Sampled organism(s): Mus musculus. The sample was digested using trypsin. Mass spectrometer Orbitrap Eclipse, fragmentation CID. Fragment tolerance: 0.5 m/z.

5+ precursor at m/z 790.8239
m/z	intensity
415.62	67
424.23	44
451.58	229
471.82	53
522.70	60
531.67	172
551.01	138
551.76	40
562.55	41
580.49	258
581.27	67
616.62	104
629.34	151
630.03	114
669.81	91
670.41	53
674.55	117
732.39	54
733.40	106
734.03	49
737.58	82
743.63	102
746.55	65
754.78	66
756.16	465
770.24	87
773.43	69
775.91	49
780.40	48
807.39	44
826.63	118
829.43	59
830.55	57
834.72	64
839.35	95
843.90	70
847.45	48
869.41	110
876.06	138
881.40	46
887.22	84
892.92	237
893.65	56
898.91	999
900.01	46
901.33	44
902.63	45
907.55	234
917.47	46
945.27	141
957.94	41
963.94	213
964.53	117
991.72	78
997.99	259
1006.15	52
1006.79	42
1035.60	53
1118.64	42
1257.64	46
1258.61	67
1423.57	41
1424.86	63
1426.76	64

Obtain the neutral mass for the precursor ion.
The value is 3949.083 Da, the product of (m/z − 1.00728) and 5.

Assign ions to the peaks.
y1 (451.58), y2 (580.49), y3 (743.63), y11²⁺ (902.63), y18³⁺ (826.63), y19³⁺ (869.41), y20³⁺ (907.55), y21³⁺ (945.27), y23³⁺ (997.99), b5 (746.55), b6 (847.45), b8²⁺ (531.67), b9 (1118.64), b10²⁺ (616.62), b12²⁺ (737.58), b21³⁺ (898.91), y9²⁺ or b4-H2O (629.34)

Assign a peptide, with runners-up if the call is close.
1. (+304.21)-AVDGVTLTGINQTGDQSGQNK(+304.21)PGSVSSYEK(+304.21) (very high, 99%)

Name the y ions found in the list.
y1, y2, y3, y11, y18, y19, y20, y21 and y23.

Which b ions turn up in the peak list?
b5, b6, b8, b9, b10, b12 and b21.

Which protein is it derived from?
Protein kinase C and casein kinase substrate in neurons 2 (Pacsin2, A0A2R8W6S4), residues 147 to 176.